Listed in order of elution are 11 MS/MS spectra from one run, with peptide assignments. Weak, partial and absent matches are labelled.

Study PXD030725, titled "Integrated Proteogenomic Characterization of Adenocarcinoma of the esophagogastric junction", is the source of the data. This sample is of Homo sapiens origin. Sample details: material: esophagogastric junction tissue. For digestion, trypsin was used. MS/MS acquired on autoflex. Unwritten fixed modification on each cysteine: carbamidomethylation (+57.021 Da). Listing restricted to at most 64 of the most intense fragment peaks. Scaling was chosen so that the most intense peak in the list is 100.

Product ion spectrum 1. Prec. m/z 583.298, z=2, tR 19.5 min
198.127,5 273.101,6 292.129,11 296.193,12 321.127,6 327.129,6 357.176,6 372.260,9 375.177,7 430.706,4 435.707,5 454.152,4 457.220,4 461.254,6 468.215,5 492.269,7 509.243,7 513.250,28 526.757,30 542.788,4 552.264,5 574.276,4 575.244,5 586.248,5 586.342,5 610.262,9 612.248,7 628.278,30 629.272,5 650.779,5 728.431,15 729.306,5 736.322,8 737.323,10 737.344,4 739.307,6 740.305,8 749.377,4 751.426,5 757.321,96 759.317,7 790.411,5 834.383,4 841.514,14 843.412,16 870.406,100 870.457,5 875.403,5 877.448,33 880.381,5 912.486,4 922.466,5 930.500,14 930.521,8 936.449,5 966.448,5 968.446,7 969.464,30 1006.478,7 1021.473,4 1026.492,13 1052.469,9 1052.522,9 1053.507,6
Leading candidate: (+26.02)-LGVIEDHSNR
Confidence in the match: fair, 75%
Other candidates: something unlisted, speculative, 25%
Assigned peaks: [(296.193, "b3"), (435.707, "y7++"), (513.250, "y4"), (610.262, "y5-H2O"), (628.278, "y5"), (739.307, "y6-H2O"), (740.305, "y6-NH3"), (757.321, "y6"), (790.411, "b7"), (870.406, "y7"), (877.448, "b8"), (969.464, "y8"), (1026.492, "y9")]

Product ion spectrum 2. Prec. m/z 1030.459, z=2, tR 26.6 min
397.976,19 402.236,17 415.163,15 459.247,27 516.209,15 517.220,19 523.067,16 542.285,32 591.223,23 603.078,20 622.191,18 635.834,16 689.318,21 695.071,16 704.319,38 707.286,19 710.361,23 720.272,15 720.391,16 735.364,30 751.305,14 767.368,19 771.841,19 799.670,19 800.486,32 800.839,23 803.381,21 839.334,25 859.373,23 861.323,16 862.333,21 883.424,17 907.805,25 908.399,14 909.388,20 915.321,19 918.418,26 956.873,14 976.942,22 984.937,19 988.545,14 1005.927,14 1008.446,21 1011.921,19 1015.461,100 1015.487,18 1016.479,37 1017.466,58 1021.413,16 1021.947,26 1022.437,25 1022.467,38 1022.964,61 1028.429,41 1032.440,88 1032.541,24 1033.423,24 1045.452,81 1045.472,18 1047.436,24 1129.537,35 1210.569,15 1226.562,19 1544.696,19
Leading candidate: WNNTGCQALPSQDEGPSKA
Confidence in the match: fair, 70%
Other candidates: something unlisted, speculative, 30%
Assigned peaks: [(402.236, "y4"), (861.323, "b7"), (918.418, "y9"), (976.942, "b18-H2O++"), (1015.461, "y10"), (1021.947, "precursor-NH3++"), (1028.429, "b9-NH3"), (1045.452, "b9"), (1544.696, "y15")]

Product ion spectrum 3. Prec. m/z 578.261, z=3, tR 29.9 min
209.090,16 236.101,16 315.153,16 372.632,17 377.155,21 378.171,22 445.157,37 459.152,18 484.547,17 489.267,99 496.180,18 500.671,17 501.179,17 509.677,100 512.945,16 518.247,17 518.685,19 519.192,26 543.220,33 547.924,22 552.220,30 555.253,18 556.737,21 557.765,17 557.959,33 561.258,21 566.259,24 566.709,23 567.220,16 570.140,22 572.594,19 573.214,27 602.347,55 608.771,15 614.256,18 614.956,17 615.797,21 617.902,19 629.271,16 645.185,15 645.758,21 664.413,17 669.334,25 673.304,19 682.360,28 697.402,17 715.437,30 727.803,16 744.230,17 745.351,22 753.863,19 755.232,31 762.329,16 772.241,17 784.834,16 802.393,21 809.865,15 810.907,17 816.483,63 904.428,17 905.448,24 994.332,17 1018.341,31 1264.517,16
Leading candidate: QE(-18.01)HCGCYTLLVENK
Confidence in the match: speculative, 30%
Other candidates: something unlisted, fair, 70%
Assigned peaks: [(377.155, "b3"), (459.152, "b7++"), (489.267, "y4"), (500.671, "b8-H2O++"), (509.677, "b8++"), (572.594, "precursor-NH3+++"), (602.347, "y5"), (614.256, "b10-NH3++"), (715.437, "y6"), (727.803, "b12-H2O++"), (784.834, "b13-H2O++"), (816.483, "y7"), (1018.341, "b8")]

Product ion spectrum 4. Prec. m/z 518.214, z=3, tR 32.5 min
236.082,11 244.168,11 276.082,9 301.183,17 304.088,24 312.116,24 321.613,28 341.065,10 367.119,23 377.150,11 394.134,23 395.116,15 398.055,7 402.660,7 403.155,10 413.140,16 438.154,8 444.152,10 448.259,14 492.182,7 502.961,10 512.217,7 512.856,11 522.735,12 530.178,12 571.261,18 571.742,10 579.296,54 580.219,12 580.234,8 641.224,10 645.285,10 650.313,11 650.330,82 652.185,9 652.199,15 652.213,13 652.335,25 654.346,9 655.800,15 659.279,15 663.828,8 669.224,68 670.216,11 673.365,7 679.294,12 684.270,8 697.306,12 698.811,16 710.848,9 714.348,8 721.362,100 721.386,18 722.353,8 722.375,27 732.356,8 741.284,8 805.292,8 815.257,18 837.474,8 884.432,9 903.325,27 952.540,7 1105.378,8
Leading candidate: CNHPCYAAMFGPK
Confidence in the match: firm, 99%
Mods: only the fixed ones; Explained intensity: 47%
Assigned peaks: [(244.168, "y2"), (301.183, "y3"), (394.134, "b3-H2O"), (395.116, "b3-NH3"), (448.259, "y4"), (512.217, "precursor-H2O+++"), (522.735, "y9++"), (571.261, "y10++"), (579.296, "y5"), (641.224, "a5"), (650.330, "y6"), (652.199, "b5-NH3"), (669.224, "b5"), (721.362, "y7"), (815.257, "b6-NH3"), (884.432, "y8"), (903.325, "b7")]

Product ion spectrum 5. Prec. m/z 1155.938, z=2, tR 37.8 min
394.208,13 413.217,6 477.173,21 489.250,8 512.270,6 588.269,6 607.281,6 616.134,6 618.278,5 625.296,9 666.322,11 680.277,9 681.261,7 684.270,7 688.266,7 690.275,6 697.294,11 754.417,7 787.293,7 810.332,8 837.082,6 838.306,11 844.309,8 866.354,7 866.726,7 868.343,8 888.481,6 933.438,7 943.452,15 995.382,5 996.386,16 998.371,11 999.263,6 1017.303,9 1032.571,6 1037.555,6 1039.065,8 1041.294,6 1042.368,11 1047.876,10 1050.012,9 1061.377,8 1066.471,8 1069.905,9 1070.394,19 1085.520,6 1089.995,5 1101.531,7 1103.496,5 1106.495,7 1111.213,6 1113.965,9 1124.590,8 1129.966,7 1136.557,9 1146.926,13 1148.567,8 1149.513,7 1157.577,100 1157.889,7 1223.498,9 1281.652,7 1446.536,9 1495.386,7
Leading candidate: GCHESCLDEEVEGQGFCSGPG
Confidence in the match: good, 85%
Other candidates: something unlisted, speculative, 15%
Mods: only the fixed ones; Explained intensity: 14%
Assigned peaks: [(477.173, "y5"), (681.261, "y7"), (844.309, "b7"), (866.354, "y9"), (995.382, "y10"), (1061.377, "b19-NH3++"), (1069.905, "b19++"), (1146.926, "precursor-H2O++"), (1223.498, "y12")]

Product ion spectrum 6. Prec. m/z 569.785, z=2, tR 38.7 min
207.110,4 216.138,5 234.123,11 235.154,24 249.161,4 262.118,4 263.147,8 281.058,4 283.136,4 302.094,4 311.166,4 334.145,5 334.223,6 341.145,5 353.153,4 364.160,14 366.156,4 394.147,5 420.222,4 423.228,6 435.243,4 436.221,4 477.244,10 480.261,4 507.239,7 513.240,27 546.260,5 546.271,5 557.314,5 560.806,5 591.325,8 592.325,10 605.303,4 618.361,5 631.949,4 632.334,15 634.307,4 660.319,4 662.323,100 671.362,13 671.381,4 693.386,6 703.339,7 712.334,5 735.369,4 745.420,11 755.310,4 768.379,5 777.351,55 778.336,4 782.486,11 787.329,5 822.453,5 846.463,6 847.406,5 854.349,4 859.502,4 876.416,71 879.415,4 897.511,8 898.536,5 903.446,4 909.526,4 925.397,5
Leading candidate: no peptide assigned

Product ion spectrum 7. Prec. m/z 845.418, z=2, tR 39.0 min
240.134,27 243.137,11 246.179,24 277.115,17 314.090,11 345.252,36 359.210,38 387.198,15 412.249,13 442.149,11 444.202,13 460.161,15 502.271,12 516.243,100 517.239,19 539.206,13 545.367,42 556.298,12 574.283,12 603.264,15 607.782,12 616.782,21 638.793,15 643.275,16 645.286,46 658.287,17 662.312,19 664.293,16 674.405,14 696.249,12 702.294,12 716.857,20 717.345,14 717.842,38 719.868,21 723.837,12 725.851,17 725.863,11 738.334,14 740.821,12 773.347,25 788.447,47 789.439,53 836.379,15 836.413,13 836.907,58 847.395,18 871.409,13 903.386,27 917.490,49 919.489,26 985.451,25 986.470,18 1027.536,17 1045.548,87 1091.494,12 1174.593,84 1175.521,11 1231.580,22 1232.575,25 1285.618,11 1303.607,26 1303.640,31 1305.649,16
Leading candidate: (+26.02)-AAAFEEQENETVVVK
Confidence in the match: good, 90%
Mods: an acetaldehyde adduct on the N-terminus; Explained intensity: 51%
Assigned peaks: [(240.134, "b3"), (246.179, "y2"), (277.115, "int. FE"), (345.252, "y3"), (387.198, "b4"), (516.243, "b5"), (545.367, "y5"), (645.286, "b6"), (674.405, "y6"), (716.857, "y12-H2O++"), (717.345, "y12-NH3++"), (725.851, "y12++"), (773.347, "b7"), (788.447, "y7"), (836.413, "precursor-H2O++"), (836.907, "precursor-NH3++"), (917.490, "y8"), (1027.536, "y9-H2O"), (1045.548, "y9"), (1174.593, "y10"), (1285.618, "y11-H2O"), (1303.640, "y11")]

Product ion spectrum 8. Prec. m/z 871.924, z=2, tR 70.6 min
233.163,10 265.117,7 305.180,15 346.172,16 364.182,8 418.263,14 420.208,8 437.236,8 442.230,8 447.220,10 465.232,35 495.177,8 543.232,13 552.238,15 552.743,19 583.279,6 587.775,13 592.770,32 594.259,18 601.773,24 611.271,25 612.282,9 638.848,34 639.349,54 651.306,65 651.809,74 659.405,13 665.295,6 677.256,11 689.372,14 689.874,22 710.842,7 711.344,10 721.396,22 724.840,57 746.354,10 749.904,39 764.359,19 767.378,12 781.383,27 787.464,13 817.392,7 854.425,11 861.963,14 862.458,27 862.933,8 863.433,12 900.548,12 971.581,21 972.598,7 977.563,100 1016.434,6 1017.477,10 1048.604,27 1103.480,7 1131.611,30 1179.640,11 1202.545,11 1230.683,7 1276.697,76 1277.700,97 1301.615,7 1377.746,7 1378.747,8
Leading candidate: HTHEGDPLESVVFIY
Confidence in the match: firm, 99%
Mods: none; Explained intensity: 28%
Assigned peaks: [(442.230, "y3"), (543.232, "b10-H2O++"), (552.238, "b10++"), (552.743, "b10++ 13C"), (592.770, "b11-H2O++"), (601.773, "b11++"), (651.306, "b12++"), (651.809, "b12++ 13C"), (677.256, "b6"), (724.840, "b13++"), (781.383, "b14++"), (1016.434, "b9"), (1103.480, "b10"), (1202.545, "b11"), (1301.615, "b12")]

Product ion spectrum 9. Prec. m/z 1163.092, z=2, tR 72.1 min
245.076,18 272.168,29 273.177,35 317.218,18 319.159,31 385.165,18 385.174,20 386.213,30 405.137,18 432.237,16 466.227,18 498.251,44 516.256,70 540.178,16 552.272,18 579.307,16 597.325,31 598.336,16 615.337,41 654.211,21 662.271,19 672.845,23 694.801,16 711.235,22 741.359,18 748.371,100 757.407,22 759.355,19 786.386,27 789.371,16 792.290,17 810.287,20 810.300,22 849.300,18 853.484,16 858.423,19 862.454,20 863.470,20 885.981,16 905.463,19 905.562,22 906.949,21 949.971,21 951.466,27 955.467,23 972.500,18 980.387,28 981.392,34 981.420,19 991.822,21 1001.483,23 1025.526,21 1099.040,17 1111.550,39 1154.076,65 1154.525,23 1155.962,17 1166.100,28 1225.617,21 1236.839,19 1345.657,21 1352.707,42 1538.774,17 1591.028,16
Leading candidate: VDTISVNGSVQLSYISFQNPR at M+1
Confidence in the match: tentative, 55%
Other candidates: VDTISVN(+0.98)GSVQLSYISFQNPR, speculative, 10%; something unlisted, speculative, 35%
A deamidated peptide is hard to tell from a heavier isotope of the unmodified one.
Assigned peaks under the best match: [(272.168, "y2"), (386.213, "y3"), (498.251, "b5-H2O"), (597.325, "b6-H2O"), (615.337, "b6"), (748.371, "y6"), (786.386, "b8"), (955.467, "b10-NH3"), (972.500, "b10"), (1111.550, "y9"), (1154.076, "precursor-NH3++"), (1352.707, "y11"), (1538.774, "y13")]

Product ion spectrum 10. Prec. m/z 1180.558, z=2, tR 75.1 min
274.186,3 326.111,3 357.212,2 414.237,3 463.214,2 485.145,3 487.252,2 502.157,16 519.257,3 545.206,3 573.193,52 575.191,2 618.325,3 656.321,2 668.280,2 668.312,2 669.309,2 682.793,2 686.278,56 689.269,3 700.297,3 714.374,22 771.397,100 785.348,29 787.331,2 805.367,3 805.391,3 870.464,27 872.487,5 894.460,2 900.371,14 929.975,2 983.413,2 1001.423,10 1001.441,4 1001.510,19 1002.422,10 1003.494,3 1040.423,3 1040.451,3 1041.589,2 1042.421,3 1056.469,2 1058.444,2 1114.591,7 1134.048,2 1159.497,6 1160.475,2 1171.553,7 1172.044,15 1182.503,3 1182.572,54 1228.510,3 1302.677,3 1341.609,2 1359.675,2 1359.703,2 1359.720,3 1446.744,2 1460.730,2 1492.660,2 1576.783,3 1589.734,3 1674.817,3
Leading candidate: (+26.02)-EGCEAIVDTGTSLMVGPVDEVR
Confidence in the match: good, 90%
Mods: an acetaldehyde adduct on the N-terminus; Explained intensity: 74%
Assigned peaks: [(274.186, "y2"), (502.157, "b4"), (573.193, "b5"), (686.278, "b6"), (714.374, "y6"), (771.397, "y7"), (785.348, "b7"), (870.464, "y8"), (894.460, "y17++"), (900.371, "b8"), (929.975, "y18++"), (983.413, "b9-H2O"), (1001.423, "b9"), (1001.510, "y9"), (1002.422, "b9 13C"), (1040.423, "b10-H2O"), (1058.444, "b10"), (1114.591, "y10"), (1159.497, "b11"), (1171.553, "precursor-H2O++"), (1172.044, "precursor-NH3++"), (1228.510, "b12-H2O"), (1302.677, "y12"), (1341.609, "b13-H2O"), (1359.703, "y13"), (1460.730, "y14"), (1589.734, "b15"), (1674.817, "y16")]

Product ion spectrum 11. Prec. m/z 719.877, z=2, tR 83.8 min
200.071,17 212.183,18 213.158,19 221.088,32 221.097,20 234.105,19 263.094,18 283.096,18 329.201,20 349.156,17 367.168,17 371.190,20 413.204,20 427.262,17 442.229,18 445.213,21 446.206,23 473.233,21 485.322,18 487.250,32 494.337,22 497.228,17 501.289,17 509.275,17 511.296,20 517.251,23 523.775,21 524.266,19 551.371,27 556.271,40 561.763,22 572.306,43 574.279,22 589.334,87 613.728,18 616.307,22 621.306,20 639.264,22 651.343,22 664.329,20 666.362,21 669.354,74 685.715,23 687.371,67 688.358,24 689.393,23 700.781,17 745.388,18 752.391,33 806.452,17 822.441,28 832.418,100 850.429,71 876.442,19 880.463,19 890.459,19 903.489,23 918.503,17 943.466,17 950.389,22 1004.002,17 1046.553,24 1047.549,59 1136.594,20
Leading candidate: LGSSAASLYPVLNF
Confidence in the match: good, 90%
Mods: none; Explained intensity: 35%
Assigned peaks: [(487.250, "b6"), (556.271, "b7-H2O"), (572.306, "y5-NH3"), (574.279, "b7"), (589.334, "y5"), (669.354, "b8-H2O"), (687.371, "b8"), (752.391, "y6"), (832.418, "b9-H2O"), (850.429, "b9"), (1046.553, "b11")]